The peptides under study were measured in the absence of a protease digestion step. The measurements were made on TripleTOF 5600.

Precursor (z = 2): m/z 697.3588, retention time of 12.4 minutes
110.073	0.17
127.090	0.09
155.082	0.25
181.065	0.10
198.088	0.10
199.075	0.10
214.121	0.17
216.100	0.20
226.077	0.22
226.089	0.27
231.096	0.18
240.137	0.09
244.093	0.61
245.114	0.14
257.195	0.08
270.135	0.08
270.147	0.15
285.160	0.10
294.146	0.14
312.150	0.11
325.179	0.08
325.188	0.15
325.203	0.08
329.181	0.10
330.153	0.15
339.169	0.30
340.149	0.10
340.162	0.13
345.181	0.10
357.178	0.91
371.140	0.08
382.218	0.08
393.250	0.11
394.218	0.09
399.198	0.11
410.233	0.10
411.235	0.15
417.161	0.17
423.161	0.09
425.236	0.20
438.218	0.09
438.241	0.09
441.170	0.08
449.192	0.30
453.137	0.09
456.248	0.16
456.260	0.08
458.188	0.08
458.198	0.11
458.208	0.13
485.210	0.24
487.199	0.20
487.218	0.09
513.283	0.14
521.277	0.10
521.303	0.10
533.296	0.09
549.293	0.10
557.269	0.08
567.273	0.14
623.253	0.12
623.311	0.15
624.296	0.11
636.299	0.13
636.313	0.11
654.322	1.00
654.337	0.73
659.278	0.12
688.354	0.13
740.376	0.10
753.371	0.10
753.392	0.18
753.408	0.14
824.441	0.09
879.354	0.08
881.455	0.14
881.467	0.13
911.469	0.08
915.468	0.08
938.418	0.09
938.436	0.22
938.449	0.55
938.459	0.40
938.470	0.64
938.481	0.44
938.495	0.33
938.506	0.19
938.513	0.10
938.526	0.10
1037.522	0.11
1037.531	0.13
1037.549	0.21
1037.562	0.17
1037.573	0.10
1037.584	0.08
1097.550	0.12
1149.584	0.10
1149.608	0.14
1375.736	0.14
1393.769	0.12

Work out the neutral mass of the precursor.
Subtract 1.00728 from the m/z and multiply the result by 2: 1392.703 Da.

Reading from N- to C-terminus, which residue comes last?
Serine [S].

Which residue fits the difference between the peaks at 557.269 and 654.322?
Gap 97.053: proline (P), residue mass 97.053.

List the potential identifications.
  QDLVGGAVPVQSHS (prob. 99%)

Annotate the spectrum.
y4 (458.198), y5 (557.269), y6 (654.322), y7 (753.392), y9 (881.455), y10 (938.470), y11 (1037.531), b2 (244.093), b3 (357.178), b4 (456.248), y4-NH3 (441.170), y6-H2O (636.313), b3-H2O (339.169), b3-NH3 (340.149), b4-H2O (438.241), b7-H2O (623.311), b7-NH3 (624.296), a2 (216.100), a3 (329.181), precursor-H2O(2+) (688.354), VGG internal (214.121), PVQ internal (325.188), Imm-H (110.073)

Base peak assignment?
The identity of the m/z 654.322 peak is y6: the last 6 residues (PVQSHS), charge 1+.